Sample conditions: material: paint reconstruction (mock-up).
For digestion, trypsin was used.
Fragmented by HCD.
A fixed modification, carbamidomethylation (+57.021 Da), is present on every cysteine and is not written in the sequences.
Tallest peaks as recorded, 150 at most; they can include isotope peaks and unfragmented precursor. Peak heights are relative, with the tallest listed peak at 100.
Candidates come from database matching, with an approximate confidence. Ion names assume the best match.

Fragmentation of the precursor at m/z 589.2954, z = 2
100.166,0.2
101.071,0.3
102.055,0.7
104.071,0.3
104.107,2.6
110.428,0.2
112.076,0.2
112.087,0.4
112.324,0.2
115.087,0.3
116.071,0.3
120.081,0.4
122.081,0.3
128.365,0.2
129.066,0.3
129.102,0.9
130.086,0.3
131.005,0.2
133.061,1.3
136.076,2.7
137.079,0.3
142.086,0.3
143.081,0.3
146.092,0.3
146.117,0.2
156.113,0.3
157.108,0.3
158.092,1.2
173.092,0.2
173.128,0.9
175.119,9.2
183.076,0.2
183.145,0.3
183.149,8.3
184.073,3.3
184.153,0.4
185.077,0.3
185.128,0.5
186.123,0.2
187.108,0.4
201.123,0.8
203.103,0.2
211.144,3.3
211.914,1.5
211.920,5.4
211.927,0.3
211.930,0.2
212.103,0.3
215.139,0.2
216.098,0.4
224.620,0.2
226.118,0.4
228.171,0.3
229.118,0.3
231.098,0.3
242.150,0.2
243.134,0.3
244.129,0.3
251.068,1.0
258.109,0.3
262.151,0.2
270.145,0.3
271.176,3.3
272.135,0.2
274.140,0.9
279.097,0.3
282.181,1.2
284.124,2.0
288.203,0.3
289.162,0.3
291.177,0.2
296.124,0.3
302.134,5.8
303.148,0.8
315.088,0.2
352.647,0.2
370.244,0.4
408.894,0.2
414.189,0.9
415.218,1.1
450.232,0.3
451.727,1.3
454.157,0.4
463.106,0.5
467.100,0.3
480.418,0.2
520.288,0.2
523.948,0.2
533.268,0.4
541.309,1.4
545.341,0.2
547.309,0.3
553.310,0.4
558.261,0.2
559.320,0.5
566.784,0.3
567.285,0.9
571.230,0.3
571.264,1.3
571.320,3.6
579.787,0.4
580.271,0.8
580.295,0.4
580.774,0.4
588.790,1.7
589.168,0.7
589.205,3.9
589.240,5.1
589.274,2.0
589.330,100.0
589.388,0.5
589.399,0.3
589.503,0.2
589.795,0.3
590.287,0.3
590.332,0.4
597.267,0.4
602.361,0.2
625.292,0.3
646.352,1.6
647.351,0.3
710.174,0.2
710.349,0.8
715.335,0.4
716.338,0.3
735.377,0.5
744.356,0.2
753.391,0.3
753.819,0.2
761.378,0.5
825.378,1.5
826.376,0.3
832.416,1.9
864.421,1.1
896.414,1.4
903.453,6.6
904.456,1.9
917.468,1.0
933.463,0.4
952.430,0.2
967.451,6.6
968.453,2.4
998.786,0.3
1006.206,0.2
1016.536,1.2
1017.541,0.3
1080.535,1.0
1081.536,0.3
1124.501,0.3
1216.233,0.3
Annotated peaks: [(112.09, "R-NH3 immonium"), (157.11, "y1-H2O"), (158.09, "y1-NH3"), (175.12, "y1"), (183.15, "a2"), (184.15, "a2 isotope"), (211.14, "b2"), (258.11, "int. AAD"), (262.15, "y2"), (282.18, "b3"), (450.23, "y4"), (533.27, "y5-CH4SO"), (597.27, "y5"), (646.35, "y6-CH4SO"), (647.35, "y6-CH4SO isotope"), (710.35, "y6"), (761.38, "y7-CH4SO"), (825.38, "y7"), (826.38, "y7 isotope"), (832.42, "y8-CH4SO"), (896.41, "y8"), (903.45, "y9-CH4SO"), (904.46, "y9-CH4SO isotope"), (967.45, "y9"), (968.45, "y9 isotope"), (1016.54, "y10-CH4SO"), (1017.54, "y10-CH4SO isotope"), (1080.54, "y10"), (1081.54, "y10 isotope")]
Possible identities:
  PIAADLM[Oxidation]TSSR - very high, 99%
Modified residues: oxidation on M7
Monoisotopic mass: 1176.5809 Da
Mass error: -3.9 ppm
Bond coverage: 9 of 10
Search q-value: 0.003
Measured neutral mass: 1176.576 Da
Cleavage: one end was not made by the enzyme